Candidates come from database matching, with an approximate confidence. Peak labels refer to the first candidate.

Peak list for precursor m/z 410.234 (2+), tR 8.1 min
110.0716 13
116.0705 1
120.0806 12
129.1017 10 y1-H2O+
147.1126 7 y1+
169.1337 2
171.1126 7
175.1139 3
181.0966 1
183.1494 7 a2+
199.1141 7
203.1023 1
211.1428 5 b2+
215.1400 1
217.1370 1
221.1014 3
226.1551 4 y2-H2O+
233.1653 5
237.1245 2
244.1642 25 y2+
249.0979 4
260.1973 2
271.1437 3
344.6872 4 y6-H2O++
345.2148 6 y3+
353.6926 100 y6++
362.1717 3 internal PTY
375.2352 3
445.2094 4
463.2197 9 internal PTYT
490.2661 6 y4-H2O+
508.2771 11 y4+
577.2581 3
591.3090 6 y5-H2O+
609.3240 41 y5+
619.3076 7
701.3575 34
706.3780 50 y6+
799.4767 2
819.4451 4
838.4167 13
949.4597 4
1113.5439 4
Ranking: {"LPTYTPK": "high, 99%"}
Elemental formula: C39H62N8O11
Cleavages seen: 6 of 6
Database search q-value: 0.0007
Observed mass: 818.453 Da
Order not shown by the fragments: none

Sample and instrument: Protein digestion was performed with trypsin.